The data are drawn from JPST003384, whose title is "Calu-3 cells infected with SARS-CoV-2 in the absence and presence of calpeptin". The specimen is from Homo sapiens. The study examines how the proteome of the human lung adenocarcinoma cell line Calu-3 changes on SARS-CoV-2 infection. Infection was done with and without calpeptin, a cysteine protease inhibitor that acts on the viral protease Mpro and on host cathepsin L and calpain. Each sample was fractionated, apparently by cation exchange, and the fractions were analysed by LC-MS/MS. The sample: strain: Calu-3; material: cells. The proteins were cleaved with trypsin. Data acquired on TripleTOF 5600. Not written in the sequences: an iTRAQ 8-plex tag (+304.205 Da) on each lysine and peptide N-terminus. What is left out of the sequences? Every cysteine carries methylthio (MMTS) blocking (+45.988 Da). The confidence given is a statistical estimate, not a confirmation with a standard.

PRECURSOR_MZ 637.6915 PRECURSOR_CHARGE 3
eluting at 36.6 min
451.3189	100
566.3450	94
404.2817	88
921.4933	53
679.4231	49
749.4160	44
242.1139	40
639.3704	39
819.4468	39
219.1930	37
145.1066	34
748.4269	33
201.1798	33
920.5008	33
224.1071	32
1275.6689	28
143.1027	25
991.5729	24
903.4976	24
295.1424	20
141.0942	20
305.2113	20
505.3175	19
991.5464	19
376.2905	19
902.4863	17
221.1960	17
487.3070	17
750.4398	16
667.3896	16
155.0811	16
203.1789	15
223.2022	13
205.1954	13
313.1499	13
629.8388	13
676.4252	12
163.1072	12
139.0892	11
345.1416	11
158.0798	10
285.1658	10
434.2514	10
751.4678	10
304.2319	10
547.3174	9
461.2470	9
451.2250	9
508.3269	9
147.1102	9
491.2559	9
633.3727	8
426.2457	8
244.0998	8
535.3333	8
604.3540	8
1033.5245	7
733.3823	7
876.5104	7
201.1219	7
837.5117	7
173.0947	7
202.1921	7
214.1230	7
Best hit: VTQDATPGSALDK, confident
Mods: only the fixed ones | Elemental formula: C68[13C]14H139N21[15N]2O28 | Calculated mass: 1910.0570 Da | Precursor mass error: -2.3 ppm | Intensity explained: 40% | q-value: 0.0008
Ion assignments:
m/z 242.1139: internal PGS
m/z 305.2113: cleaved tag
m/z 313.1499: internal PGSA
m/z 345.1416: internal TQD
m/z 376.2905: a1+
m/z 404.2817: b1+
m/z 451.3189: y1+
m/z 566.3450: y2+
m/z 679.4231: y3+
m/z 819.4468: b5+
m/z 876.5104: y6-H2O+
m/z 902.4863: b6-H2O+
m/z 920.5008: b6+
m/z 991.5729: y7+